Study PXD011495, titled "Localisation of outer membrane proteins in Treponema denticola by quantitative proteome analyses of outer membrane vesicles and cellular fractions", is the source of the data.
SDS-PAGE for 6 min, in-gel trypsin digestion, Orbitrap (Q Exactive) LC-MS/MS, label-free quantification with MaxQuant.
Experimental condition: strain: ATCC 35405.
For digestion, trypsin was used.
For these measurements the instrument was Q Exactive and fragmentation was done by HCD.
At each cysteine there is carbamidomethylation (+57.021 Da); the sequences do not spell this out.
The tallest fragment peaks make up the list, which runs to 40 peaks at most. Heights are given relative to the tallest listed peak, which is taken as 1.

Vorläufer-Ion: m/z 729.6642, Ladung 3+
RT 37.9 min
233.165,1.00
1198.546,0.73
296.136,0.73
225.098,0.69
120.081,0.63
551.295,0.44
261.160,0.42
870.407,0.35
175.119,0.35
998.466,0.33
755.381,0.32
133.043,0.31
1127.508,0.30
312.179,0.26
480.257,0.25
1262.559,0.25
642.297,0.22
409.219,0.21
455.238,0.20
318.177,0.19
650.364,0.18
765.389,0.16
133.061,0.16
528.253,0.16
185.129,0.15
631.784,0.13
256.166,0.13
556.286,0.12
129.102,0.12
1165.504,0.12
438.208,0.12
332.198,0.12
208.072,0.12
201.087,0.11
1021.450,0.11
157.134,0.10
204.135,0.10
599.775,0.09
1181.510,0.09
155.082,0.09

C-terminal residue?
K (lysine).

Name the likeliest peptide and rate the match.
SHAIAAVDCPGSGTCFTHNGK
How sure: 0.99

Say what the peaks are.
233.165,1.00 none
1198.546,0.73 none
296.136,0.73 b3
225.098,0.69 b2
120.081,0.63 imm F
551.295,0.44 b6
261.160,0.42 none
870.407,0.35 none
175.119,0.35 none
998.466,0.33 none
755.381,0.32 none
133.043,0.31 imm C(cam)
1127.508,0.30 none
312.179,0.26 none
480.257,0.25 b5
1262.559,0.25 y12
642.297,0.22 none
409.219,0.21 b4
455.238,0.20 y4
318.177,0.19 y3
650.364,0.18 b7
765.389,0.16 b8
133.061,0.16 none
528.253,0.16 none
185.129,0.15 internal AI
631.784,0.13 y12++
256.166,0.13 internal AIA
556.286,0.12 y5
129.102,0.12 y1-H2O
1165.504,0.12 y11
438.208,0.12 y4-NH3
332.198,0.12 none
208.072,0.12 none
201.087,0.11 none
1021.450,0.11 y9
157.134,0.10 internal AI-CO
204.135,0.10 y2
599.775,0.09 none
1181.510,0.09 none
155.082,0.09 internal PG

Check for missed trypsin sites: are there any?
None present.